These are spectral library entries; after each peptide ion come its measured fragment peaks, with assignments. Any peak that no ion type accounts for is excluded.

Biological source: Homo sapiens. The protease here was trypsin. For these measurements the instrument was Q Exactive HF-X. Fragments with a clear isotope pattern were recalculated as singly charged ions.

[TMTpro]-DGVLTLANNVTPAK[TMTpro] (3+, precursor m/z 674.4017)
141.102 5 internal PA-CO
157.134 3 internal LA-CO
169.097 4 internal PA
171.113 3 internal TP-CO
185.129 5 internal LA
185.165 2 internal VL-CO
186.087 5 internal AN
186.124 3 internal NV-CO
187.144 4 internal LT-CO
197.129 7 internal LT-H2O
199.108 3 internal TP
201.098 2 internal NN-CO
201.123 4 internal VT
213.160 2 internal VL
214.119 3 internal NV
215.139 5 internal LT
229.093 8 internal NN
299.170 3 internal LAN
300.130 4 internal ANN
305.214 12 cleaved tag
315.166 3 internal NVT
328.161 4 internal NNV
360.733 3 y4(2+)
399.199 2 internal ANNV
420.242 9 b1
451.320 47 y1
477.264 9 b2
522.358 29 y2
548.337 11 a3
576.332 42 b3
619.411 100 y3
661.420 3 a4
689.416 48 b4
702.448 2 y4-H2O
720.459 33 y4
762.469 2 a5
772.453 76 b5-H2O
790.464 58 b5
819.526 3 y5
875.555 3 a6
885.538 27 b6-H2O
903.548 21 b6
974.584 18 b7
1088.628 5 b8
1185.643 7 b9-NH3
1202.670 12 b9
1301.735 3 b10
ID confidence: confident, 99%

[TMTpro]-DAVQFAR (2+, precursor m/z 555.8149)
112.087 11 imm. R-NH3
120.081 29 imm. F
157.109 4 y1-H2O
158.093 28 y1-NH3
175.119 100 y1
229.130 9 y2-NH3
246.156 25 y2
299.172 5 internal AVQ
305.214 17 cleaved tag
376.198 6 y3-NH3
393.224 5 y3
420.242 14 b1
491.280 18 b2
504.256 2 y4-NH3
521.286 3 y4
562.352 3 a3
590.348 17 b3
620.349 3 y5
690.412 3 a4
691.388 60 y6
718.407 13 b4
865.474 3 b5
1110.631 23 precursor
ID confidence: confident, 98%

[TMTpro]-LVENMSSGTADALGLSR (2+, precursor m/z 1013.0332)
112.087 4 imm. R-NH3
157.109 3 y1-H2O
158.093 5 y1-NH3
175.119 25 y1
201.124 2 internal LS
229.119 2 internal VE
242.150 3 internal ALG
245.125 5 y2-NH3
262.151 3 y2
305.214 24 cleaved tag
390.304 19 a1
415.231 3 y4-NH3
418.299 51 b1
432.257 8 y4
489.374 3 a2
517.368 21 b2
545.341 4 y5
598.368 3 y6-H2O
599.352 2 y6-NH3
616.379 100 y6
618.417 2 a3
646.411 11 b3
731.406 6 y7
732.458 2 a4
760.453 17 b4
802.444 3 y8
891.496 7 b5
903.487 2 y9
960.512 11 y10
978.528 6 b6
1004.031 6 precursor-H2O(2+)
1047.545 12 y11
1104.568 2 b8-H2O
1134.576 18 y12
1223.620 2 b9
1265.619 10 y13
1294.665 2 b10
1362.635 5 y14-NH3
1379.663 23 y14
1409.691 8 b11
1480.731 2 b12
1490.685 5 y15-H2O
1508.704 24 y15
1607.771 27 y16
2025.065 83 precursor
ID confidence: confident, 99%

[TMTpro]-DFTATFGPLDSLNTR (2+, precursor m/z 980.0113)
112.087 4 imm. R-NH3
120.081 8 imm. F
158.093 5 y1-NH3
175.119 20 y1
259.140 3 y2-NH3
276.167 5 y2
305.214 16 cleaved tag
326.171 5 internal PLD
373.183 7 y3-NH3
383.193 4 internal GPLD
390.210 4 y3
420.242 34 b1
503.294 4 y4
539.316 4 a2
567.311 11 b2
572.316 3 y5-H2O
573.300 4 y5-NH3
590.326 100 y5
640.363 3 a3
650.348 3 b3-H2O
668.357 12 b3
705.352 6 y6
711.401 3 a4
739.395 14 b4
812.448 3 a5
822.432 9 b5-H2O
840.444 14 b5
915.491 8 y8
955.485 4 y9-NH3
959.515 4 a6
969.500 4 b6-H2O
972.512 9 y9
973.514 11 y9+i
987.506 4 b6
1044.533 14 b7
1119.579 11 y10
1220.628 11 y11
1369.696 6 b10
ID confidence: confident, 99%

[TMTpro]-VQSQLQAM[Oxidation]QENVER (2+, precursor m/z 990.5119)
112.087 4 imm. R-NH3
158.092 5 y1-NH3
175.119 56 y1
287.135 7 y2-NH3
304.162 12 y2
305.214 35 cleaved tag
376.288 49 a1
386.205 5 y3-NH3
403.230 7 y3
404.283 100 b1
457.241 4 internal QSQL
500.246 12 y4-NH3
504.347 6 a2
517.273 32 y4
532.342 42 b2
591.379 5 a3
619.374 16 b3
646.315 12 y5
719.440 7 a4
729.422 7 b4-H2O
747.433 47 b4
757.347 5 y6-NH3
774.374 18 y6
832.523 6 a5
857.413 21 y7-CH4SO
860.516 37 b5
928.447 31 y8-CH4SO
960.582 6 a6
981.505 7 precursor-H2O(2+)
988.576 40 b6
992.446 6 y8
1056.507 29 y9-CH4SO
1059.613 27 b7
1120.502 7 y9
1142.647 8 b8-CH4SO
1169.591 30 y10-CH4SO
1206.649 4 b8
1233.588 4 y10
1297.650 22 y11-CH4SO
1384.683 51 y12-CH4SO
1448.685 8 y12
1512.740 75 y13-CH4SO
1576.737 10 y13
1788.888 11 b13-NH3
1980.002 59 precursor
ID confidence: confident, 99%

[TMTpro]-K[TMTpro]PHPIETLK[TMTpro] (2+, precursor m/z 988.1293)
110.072 1 imm. H
183.149 2 internal PI-CO
207.124 1 internal PH-CO
211.144 2 internal PI
235.119 9 internal PH
305.214 18 cleaved tag
340.187 4 internal PIE
441.234 2 internal PIET
445.256 1 internal PHPI
451.320 31 y1
564.404 13 y2
574.298 3 internal PHPIE
591.385 2 b5(2+)
655.908 3 b6(2+)
665.452 18 y3
675.346 2 internal PHPIET
706.431 1 b7(2+)
709.522 19 a1
737.517 100 b1
776.486 2 y4-H2O
794.496 12 y4
834.571 3 b2
907.576 2 y5
943.634 14 a3
971.629 40 b3
1004.632 72 y6
1068.682 3 b4
1123.681 2 y7-H2O
1141.693 5 y7
1153.770 7 a5
1181.765 6 b5
1220.737 4 y8-H2O
1238.744 58 y8
1282.812 2 a6
1310.808 10 b6
1393.844 7 b7-H2O
1411.858 4 b7
1496.943 3 a8
1506.937 1 b8-H2O
1524.944 6 b8
1975.254 87 precursor
ID confidence: confident, 99%